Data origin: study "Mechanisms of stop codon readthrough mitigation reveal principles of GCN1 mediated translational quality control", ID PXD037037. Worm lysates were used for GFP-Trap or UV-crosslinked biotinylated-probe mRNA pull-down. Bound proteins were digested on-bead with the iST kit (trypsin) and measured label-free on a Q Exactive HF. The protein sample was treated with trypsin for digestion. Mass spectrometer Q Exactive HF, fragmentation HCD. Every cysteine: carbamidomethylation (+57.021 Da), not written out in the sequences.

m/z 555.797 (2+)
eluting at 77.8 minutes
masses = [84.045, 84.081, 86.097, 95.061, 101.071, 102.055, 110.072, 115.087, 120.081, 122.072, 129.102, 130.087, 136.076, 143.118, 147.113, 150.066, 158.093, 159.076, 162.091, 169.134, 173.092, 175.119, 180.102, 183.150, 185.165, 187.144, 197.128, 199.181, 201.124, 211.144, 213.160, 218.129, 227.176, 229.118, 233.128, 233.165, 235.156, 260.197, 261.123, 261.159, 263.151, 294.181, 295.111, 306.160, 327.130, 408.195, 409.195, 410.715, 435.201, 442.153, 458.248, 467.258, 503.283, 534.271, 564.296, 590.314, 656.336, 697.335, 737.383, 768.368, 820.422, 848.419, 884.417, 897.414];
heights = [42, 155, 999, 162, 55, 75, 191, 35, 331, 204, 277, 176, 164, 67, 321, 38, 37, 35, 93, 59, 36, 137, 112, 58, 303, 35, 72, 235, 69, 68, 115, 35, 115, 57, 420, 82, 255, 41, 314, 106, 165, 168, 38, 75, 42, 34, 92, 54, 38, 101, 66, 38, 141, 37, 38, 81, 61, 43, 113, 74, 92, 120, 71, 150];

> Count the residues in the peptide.
Number of residues: 10.

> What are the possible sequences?
* ILM[+15.9949]FSPTASK (99%)

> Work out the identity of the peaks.
m/z 84.081: Imm-K-NH3
m/z 86.097: Imm-L/I
m/z 120.081: Imm-F
m/z 129.102: y1-H2O
m/z 130.087: y1-NH3
m/z 147.113: y1
m/z 199.181: a2
m/z 227.176: b2
m/z 408.195: int. LM[+15.9949]F
m/z 503.283: y5
m/z 590.314: y6
m/z 737.383: y7
m/z 820.422: y8-CH4SO
m/z 884.417: y8